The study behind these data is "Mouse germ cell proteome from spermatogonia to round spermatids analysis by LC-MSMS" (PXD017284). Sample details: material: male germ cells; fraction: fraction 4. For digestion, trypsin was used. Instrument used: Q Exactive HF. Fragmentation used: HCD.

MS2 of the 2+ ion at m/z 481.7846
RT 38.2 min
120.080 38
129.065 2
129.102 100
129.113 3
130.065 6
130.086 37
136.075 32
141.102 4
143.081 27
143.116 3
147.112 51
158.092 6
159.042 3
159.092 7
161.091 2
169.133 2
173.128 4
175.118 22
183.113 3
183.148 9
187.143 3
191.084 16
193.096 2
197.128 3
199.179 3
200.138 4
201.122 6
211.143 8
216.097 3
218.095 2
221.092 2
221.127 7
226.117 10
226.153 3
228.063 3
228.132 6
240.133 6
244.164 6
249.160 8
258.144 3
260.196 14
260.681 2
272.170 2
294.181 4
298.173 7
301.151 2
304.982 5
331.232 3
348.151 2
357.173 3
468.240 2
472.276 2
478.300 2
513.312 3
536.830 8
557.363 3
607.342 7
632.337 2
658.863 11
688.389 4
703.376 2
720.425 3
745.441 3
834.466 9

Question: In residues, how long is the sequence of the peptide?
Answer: Residue count: 8.

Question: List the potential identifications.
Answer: KNIEFALK - 99%

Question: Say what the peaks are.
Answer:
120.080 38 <imm F>
129.065 2 <unassigned>
129.102 100 <y1-H2O>
129.113 3 <unassigned>
130.065 6 <unassigned>
130.086 37 <y1-NH3>
136.075 32 <unassigned>
141.102 4 <unassigned>
143.081 27 <unassigned>
143.116 3 <unassigned>
147.112 51 <y1>
158.092 6 <unassigned>
159.042 3 <unassigned>
159.092 7 <unassigned>
161.091 2 <unassigned>
169.133 2 <unassigned>
173.128 4 <unassigned>
175.118 22 <unassigned>
183.113 3 <unassigned>
183.148 9 <unassigned>
187.143 3 <unassigned>
191.084 16 <unassigned>
193.096 2 <unassigned>
197.128 3 <unassigned>
199.179 3 <unassigned>
200.138 4 <unassigned>
201.122 6 <unassigned>
211.143 8 <unassigned>
216.097 3 <unassigned>
218.095 2 <unassigned>
221.092 2 <unassigned>
221.127 7 <unassigned>
226.117 10 <b2-NH3>
226.153 3 <unassigned>
228.063 3 <unassigned>
228.132 6 <unassigned>
240.133 6 <unassigned>
244.164 6 <unassigned>
249.160 8 <unassigned>
258.144 3 <unassigned>
260.196 14 <y2>
260.681 2 <unassigned>
272.170 2 <unassigned>
294.181 4 <unassigned>
298.173 7 <unassigned>
301.151 2 <unassigned>
304.982 5 <unassigned>
331.232 3 <y3>
348.151 2 <int(EFA)>
357.173 3 <int(NIE)>
468.240 2 <b4-NH3>
472.276 2 <unassigned>
478.300 2 <y4>
513.312 3 <unassigned>
536.830 8 <unassigned>
557.363 3 <unassigned>
607.342 7 <y5>
632.337 2 <b5>
658.863 11 <unassigned>
688.389 4 <unassigned>
703.376 2 <b6>
720.425 3 <y6>
745.441 3 <unassigned>
834.466 9 <y7>

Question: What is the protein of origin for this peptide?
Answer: E3 ubiquitin-protein ligase HERC2 (Herc2, Q4U2R1), residues 2474 to 2481 (other genes whose proteins hold it: 1).

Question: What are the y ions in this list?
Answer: y1, y2, y3, y4, y5, y6 and y7.

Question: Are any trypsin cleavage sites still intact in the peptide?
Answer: Cleavage did not occur after K1; the total is 1.

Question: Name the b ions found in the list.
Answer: b5 and b6.